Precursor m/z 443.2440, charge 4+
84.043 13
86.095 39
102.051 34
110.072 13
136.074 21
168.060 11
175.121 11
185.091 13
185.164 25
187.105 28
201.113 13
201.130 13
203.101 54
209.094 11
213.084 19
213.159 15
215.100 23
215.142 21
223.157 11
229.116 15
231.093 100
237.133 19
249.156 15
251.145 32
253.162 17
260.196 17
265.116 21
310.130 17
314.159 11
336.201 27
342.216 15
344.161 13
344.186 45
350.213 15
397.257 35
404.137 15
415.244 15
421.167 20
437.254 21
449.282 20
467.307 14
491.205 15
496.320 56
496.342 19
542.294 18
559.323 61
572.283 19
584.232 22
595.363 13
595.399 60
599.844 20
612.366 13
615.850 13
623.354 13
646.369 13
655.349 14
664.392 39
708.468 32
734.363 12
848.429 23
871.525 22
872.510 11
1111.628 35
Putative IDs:
1. TELVEPTEYLVVHLK | 99%
Mods: none
Formula: C82H132N18O25
Monoisotopic mass: 1768.9611 Da
Precursor mass error: -8.0 ppm
Matched intensity: 43%
Cleavages seen: 9 of 14
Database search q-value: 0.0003
Protein match: Aminopeptidase N (ANPEP, P15144)
Neutral mass: 1768.947 Da
Fragment matches: y2 260.196, y3 397.257, y4 496.320, y5 595.399, y6 708.468, y7 871.525, y10++ 599.844, b2 231.093, b3 344.186, b5 572.283, y11-H2O++ 655.349, b2-H2O 213.084, a2 203.101, internal-VVH 336.201, internal-LVVH 449.282, imm(E-H2O) 84.043, imm(L/I) 86.095, imm(H) 110.072, imm(Y) 136.074

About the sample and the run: The sample comes from Homo sapiens. Peptides were generated by digestion with trypsin. Measured on TripleTOF 5600.